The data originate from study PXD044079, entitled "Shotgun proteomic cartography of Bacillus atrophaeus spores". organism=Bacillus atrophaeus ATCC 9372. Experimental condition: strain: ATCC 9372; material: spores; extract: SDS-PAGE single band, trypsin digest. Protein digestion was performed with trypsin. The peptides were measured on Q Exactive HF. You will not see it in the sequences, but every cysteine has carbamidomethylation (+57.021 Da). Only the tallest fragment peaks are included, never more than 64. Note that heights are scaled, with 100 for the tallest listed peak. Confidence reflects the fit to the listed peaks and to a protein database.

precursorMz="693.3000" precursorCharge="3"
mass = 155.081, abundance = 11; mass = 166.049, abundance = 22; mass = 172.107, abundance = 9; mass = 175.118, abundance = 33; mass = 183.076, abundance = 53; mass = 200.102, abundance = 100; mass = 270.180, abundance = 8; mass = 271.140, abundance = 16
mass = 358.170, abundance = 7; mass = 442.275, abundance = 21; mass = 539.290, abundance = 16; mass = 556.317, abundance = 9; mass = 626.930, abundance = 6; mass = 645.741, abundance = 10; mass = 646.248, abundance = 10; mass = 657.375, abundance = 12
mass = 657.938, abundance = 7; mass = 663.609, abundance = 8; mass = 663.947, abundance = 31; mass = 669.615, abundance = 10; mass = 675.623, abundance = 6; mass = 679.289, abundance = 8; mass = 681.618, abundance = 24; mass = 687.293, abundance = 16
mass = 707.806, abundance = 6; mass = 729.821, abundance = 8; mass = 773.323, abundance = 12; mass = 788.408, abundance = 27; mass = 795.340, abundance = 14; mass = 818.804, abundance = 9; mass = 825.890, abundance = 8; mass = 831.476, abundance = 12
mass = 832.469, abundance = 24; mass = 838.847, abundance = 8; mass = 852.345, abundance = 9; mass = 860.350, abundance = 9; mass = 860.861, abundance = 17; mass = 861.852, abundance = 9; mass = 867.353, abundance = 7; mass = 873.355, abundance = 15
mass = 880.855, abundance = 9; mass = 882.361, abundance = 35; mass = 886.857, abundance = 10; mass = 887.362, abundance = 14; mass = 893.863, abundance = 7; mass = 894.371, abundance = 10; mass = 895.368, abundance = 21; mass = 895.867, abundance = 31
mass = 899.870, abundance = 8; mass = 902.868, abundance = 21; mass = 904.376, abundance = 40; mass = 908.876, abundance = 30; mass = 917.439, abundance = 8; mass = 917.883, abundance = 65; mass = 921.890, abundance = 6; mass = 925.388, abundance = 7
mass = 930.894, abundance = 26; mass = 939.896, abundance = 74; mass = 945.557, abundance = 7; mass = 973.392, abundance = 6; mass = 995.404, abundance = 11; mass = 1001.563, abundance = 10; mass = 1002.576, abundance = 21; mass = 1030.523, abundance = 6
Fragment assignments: none
Candidate sequences: none found
Precursor neutral mass: 2076.878 Da